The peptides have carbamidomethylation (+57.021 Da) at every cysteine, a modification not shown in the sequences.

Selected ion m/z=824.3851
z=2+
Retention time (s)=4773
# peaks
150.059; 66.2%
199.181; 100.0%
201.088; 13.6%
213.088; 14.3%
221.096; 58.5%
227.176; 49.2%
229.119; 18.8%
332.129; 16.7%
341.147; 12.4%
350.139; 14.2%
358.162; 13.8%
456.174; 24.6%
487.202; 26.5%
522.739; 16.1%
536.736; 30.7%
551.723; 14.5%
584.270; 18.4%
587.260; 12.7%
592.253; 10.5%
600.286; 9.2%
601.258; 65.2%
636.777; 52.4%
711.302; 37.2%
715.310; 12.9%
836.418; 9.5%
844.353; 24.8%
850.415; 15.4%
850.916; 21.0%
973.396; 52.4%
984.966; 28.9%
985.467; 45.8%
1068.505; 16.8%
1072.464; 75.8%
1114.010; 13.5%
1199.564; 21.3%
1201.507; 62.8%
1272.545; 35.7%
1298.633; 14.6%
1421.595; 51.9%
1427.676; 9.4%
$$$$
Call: PDQDKMEEVEAMLL
Confidence: 90%
Chemical formula: C69H114N16O26S2; Monoisotopic mass: 1646.7532 Da; Error: +1.5 ppm; Matched intensity: 52%; Order not shown by the fragments: P1-D2, M12-L14
Peak assignments: 213.088 = b2 | 341.147 = b3 | 456.174 = b4 | 584.270 = b5 | 715.310 = b6 | 844.353 = b7 | 973.396 = b8 | 487.202 = b8++ | 1072.464 = b9 | 536.736 = b9++ | 1201.507 = b10 | 601.258 = b10++ | 1272.545 = b11 | 636.777 = b11++ | 227.176 = y2-H2O | 592.253 = b10-H2O++ | 201.088 = int. EA | 229.119 = int. EV | 332.129 = int. EAM | 358.162 = int. EEV

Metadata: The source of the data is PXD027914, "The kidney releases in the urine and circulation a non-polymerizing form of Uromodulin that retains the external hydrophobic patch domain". Organism of origin: Homo sapiens. The sample: method: Orbitrap Fusion Lumos, chymotrypsin digest, EThcD. For digestion, chymotrypsin was used. Ions fragmented via HCD.